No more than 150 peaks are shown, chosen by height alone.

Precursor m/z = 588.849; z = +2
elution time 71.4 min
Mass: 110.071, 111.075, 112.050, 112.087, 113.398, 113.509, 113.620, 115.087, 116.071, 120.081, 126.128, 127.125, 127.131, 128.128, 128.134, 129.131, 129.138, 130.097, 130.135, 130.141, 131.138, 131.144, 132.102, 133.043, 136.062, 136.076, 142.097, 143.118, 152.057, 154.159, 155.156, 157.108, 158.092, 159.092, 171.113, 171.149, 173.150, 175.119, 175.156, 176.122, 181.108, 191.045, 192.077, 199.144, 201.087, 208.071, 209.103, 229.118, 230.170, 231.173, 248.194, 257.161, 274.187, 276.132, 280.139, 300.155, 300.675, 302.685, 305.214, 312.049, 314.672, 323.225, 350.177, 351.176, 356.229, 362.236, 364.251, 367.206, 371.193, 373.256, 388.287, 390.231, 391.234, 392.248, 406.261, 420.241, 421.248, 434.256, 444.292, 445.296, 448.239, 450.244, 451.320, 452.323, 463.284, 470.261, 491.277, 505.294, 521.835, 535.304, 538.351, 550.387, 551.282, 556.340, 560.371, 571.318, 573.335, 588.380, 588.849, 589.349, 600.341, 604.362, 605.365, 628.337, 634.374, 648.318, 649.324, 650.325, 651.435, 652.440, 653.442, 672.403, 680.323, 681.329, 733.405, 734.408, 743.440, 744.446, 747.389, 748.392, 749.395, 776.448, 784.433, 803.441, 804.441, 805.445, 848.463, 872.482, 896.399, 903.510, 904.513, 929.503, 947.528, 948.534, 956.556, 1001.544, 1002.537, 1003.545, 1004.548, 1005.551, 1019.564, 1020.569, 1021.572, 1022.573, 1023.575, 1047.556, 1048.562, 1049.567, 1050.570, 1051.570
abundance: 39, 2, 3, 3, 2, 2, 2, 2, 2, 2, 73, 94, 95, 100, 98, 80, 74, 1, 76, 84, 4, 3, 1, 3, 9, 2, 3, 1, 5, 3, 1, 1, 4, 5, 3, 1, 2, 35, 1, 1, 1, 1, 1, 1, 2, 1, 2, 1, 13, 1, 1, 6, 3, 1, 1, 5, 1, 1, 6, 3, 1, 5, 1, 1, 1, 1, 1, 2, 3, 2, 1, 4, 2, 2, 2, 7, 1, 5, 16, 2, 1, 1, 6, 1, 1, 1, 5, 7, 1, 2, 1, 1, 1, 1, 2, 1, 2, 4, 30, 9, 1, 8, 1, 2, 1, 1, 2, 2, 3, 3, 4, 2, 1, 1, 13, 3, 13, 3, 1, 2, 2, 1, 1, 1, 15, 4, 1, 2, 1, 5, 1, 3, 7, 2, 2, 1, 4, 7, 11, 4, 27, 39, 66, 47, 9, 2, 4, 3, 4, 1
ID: [TMTpro]-EAVEAVVR
Conf.: 99%
PTMs: a TMTpro tag on the N-terminus; Monoisotopic mass: 1175.6835 Da; Cleavages seen: 7 of 7; Observed mass: 1175.683 Da; Stretches of unproven order: none
Fragment ions:
- tag reporter, 128.128
- tag reporter, 128.134
- tag reporter, 127.131
- tag reporter, 127.125
- tag reporter, 130.141
- tag reporter, 129.131
- tag reporter, 130.135
- tag reporter, 129.138
- tag reporter, 126.128
- y1, 175.119
- precursor 2+, 588.849
- y4, 444.292
- b5, 804.441
- y7, 743.440
- b4, 733.405
- precursor 2+ M+1, 589.349
- b3, 604.362
- b2, 505.294
- y2-NH3, 257.161
- intact tag, 305.214
- b1, 434.256
- b6, 903.510
- int. AVE, 300.155
- y1-NH3, 158.092
- tag reporter, 131.138
- b5 M+1, 805.445
- int. AVEA, 371.193
- y2, 274.187
- R-NH3 immonium, 112.087
- tag reporter, 131.144
- y7 M+1, 744.446
- b4 M+1, 734.408
- y4 M+1, 445.296
- y3, 373.256
- y5, 573.335
- y6, 672.403
- a1, 406.261
- y1 M+1, 176.122
- y3-NH3, 356.229
- a5, 776.448
- b6 M+1, 904.513
- y1-H2O, 157.108
- b3 M+1, 605.365

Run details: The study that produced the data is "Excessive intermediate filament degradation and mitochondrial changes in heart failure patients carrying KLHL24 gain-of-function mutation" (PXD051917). The sample derives from Homo sapiens. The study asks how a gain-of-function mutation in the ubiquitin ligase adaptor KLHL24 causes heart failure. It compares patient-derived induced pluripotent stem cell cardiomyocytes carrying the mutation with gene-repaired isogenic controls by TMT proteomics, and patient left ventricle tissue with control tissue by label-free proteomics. Proteins were digested with trypsin. Instrument: Orbitrap Exploris 480 (fragmentation by HCD).